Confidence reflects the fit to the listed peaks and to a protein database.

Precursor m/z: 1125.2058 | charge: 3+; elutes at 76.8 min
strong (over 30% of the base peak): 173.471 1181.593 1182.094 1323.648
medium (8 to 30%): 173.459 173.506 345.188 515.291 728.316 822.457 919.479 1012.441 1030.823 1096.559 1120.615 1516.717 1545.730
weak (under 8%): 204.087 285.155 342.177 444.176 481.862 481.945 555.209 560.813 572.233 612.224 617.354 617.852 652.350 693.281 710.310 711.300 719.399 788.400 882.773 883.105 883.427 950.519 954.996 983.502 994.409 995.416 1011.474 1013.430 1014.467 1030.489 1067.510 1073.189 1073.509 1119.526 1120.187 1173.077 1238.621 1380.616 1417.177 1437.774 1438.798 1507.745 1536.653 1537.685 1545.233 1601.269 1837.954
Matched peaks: 345.188 [y3 +P[Oxidation]GR] | 515.291 [y5 +GL] | 652.350 [y6 +H] | 822.457 [y8 +GL] | 950.519 [y9 +Q] | 1120.615 [y11 +GL] | 560.813 [y11^2+] | 617.354 [y12^2+ +I] | 719.399 [y14^2+ +GF] | 1837.954 [y18] | 919.479 [y18^2+] | 954.996 [y19^2+ +A] | 983.502 [y20^2+ +G] | 1096.559 [y22^2+ +PE] | 1181.593 [y24^2+ +P[Oxidation]G] | 1238.621 [y25^2+ +N] | 1323.648 [y27^2+ +P[Oxidation]G] | 1516.717 [y31^2+] | 1545.233 [y32^2+ +G] | 1030.489 [y32^3+] | 285.155 [b3 +GVQ] | 342.177 [b4 +G] | 728.316 [b8] | 1012.441 [b11 +P[Oxidation]GN] | 1536.653 [b17] | 1173.077 [y24-NH3^2+] | 710.310 [b8-H2O] | 711.300 [b8-NH3] | 1119.526 [p-NH3^3+] | 617.852 [y12^2+ 13C] | 1030.823 [y32^3+ 13C] | 1182.094 [y24^2+ 13C] | 1545.730 [y32^2+ 13C]
Assignment: GVQGP[Oxidation]SGEP[Oxidation]GNP[Oxidation]GPEGAP[Oxidation]GTEGFIGLQGLHGLP[Oxidation]GR 70%
Observed mass: 3372.596 Da

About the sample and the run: The sample derives from Sus scrofa. The sample: material: small intestinal submucosa; treatment: decellularized (commercial). Digested with trypsin. Analysis was carried out on Orbitrap Fusion.